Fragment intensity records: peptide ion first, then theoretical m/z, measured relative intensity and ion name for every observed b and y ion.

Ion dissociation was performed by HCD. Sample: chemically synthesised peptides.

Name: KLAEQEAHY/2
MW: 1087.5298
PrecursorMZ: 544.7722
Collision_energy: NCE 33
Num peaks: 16
182.081 4 y1+
242.186 13 b2+
313.223 5 b3+
319.140 66 y2+
350.187 1 b6++
390.177 24 y3+
454.235 27 b8++
519.220 10 y4+
570.325 3 b5+
647.278 13 y5+
699.367 10 b6+
770.404 44 b7+
776.321 20 y6+
847.358 100 y7+
907.463 5 b8+
960.442 50 y8+

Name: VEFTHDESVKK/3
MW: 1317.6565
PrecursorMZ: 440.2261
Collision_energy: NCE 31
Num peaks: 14
147.113 40 y1+
229.118 37 b2+
275.208 18 y2+
374.276 3 y3+
421.722 56 y7++
461.308 7 y4+
472.246 45 y8++
545.780 100 y9++
590.351 12 y5+
610.301 85 y10++
705.378 21 y6+
842.437 19 y7+
943.484 8 y8+
945.395 8 b8+

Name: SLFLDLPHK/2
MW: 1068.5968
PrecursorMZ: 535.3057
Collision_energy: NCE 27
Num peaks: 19
147.113 7 y1+
201.123 58 b2+
284.172 6 y2+
305.171 1 y5++
348.192 30 b3+
361.713 2 y6++
381.224 33 y3+
435.248 76 y7++
461.276 3 b4+
491.790 7 y8++
494.309 20 y4+
576.303 5 b5+
609.336 51 y5+
689.387 1 b6+
722.420 57 y6+
786.440 1 b7+
869.488 100 y7+
923.499 2 b8+
982.572 1 y8+

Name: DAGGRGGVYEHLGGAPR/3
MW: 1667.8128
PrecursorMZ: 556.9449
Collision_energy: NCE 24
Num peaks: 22
175.119 2 y1+
187.071 2 b2+
244.093 2 b3+
272.172 2 y2+
285.672 2 y6++
354.201 25 y7++
400.230 7 y4+
418.722 4 y8++
457.252 80 y5+
481.720 5 b10++
500.254 3 y9++
550.249 100 b11++
570.336 38 y6+
606.791 60 b12++
635.302 11 b13++
663.813 2 b14++
670.327 5 b8+
699.331 5 b15++
707.395 7 y7+
741.882 3 y15++
833.390 5 b9+
962.433 20 b10+